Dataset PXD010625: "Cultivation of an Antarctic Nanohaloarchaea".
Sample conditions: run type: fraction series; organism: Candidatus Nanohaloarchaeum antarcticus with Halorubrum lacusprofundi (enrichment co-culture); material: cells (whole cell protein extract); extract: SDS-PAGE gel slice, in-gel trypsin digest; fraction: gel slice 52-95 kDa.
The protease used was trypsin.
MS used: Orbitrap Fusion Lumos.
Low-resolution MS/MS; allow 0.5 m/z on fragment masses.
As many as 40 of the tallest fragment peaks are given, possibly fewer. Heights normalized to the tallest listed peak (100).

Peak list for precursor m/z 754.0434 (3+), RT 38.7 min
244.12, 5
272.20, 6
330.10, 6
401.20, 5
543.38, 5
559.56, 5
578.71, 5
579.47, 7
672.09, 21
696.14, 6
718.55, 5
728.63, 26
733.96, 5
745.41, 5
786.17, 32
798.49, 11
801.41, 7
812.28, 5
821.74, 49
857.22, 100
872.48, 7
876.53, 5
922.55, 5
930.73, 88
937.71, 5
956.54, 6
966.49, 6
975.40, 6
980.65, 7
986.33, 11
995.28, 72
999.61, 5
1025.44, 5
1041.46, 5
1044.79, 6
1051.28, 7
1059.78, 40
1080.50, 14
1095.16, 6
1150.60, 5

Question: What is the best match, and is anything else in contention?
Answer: AAEEFAADLADRGAAELIEAAR (99%)

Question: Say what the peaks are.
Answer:
244.12: a3
272.20: b3
401.20: b4
578.71: y11^2
728.63: y14^2
786.17: y15^2
801.41: y7
821.74: y16^2
857.22: y17^2
872.48: y8
930.73: y18^2
986.33: y19-18^2 or y19-17^2
995.28: y19^2
1059.78: y20^2
1095.16: y21^2

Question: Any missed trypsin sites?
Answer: 1 missed, following R12.

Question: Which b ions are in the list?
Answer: b3 and b4.

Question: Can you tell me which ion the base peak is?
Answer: For m/z 857.22, the assignment is y17^2: the last 17 residues (AADLADRGAAELIEAAR), charge 2+.

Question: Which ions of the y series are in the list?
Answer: y7, y8, y11, y14, y15, y16, y17, y18, y19, y20 and y21.